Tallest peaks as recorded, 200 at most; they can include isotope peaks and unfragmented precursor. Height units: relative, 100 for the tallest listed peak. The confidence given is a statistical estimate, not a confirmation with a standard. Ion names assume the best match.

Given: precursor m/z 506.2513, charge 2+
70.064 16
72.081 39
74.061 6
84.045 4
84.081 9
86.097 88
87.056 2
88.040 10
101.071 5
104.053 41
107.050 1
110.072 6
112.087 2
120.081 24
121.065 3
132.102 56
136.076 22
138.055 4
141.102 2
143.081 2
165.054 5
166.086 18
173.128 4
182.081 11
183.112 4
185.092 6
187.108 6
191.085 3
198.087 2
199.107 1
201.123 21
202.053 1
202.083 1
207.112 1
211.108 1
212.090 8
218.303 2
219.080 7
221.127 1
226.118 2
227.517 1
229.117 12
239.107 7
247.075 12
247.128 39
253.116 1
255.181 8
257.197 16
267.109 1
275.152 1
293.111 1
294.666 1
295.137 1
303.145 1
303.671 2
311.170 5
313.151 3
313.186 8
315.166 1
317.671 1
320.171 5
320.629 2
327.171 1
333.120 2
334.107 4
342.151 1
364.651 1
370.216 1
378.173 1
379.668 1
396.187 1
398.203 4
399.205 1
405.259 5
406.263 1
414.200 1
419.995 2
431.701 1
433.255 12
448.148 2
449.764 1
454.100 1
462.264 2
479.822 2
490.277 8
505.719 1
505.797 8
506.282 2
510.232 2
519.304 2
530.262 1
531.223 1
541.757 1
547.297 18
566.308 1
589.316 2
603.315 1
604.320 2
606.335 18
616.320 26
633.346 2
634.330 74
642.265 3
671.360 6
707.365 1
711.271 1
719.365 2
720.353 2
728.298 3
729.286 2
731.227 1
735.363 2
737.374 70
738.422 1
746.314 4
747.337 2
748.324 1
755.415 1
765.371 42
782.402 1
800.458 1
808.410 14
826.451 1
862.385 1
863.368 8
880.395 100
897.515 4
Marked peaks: {"132.102": "y1+", "247.128": "y2+", "378.173": "y3+", "320.171": "b2+", "433.255": "b3+", "490.277": "b4+", "547.297": "b5+", "634.330": "b6+", "317.671": "b6++", "765.371": "b7+", "880.395": "b8+", "229.117": "y2-H2O+", "303.145": "b2-NH3+", "616.320": "b6-H2O+", "862.385": "b8-H2O+", "863.368": "b8-NH3+", "431.701": "b8-H2O++", "405.259": "a3+", "519.304": "a5+", "606.335": "a6+", "737.374": "a7+", "191.085": "internal SM-CO", "202.083": "internal GGS", "219.080": "internal SM", "247.075": "internal MD", "315.166": "internal LGGS", "333.120": "internal GGSM", "334.107": "internal SMD", "86.097": "imm(L/I)", "88.040": "imm(D)", "104.053": "imm(M)", "112.087": "imm(R-NH3)", "136.076": "imm(Y)", "406.263": "a3+ isotope"}
Best match: RYLGGSMDL
Confidence: very high, 99%
Mods: none | Chemical formula: C43H70N12O14S | Mass error: +2.5 ppm | Intensity explained: 65% | Protein: Methyl-CpG-binding domain protein 3 (MBD3, O95983) | Protein positions: 51-59 | Organism: Homo sapiens | Measured neutral mass: 1010.488 Da

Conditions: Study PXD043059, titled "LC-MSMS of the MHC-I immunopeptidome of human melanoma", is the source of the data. Sample source (organism): Homo sapiens. Sample details: extract: MHC class I immunoprecipitated peptides. A protease was not used on the sample before the peptides were measured. Tandem mass spectra were obtained on orbitrap.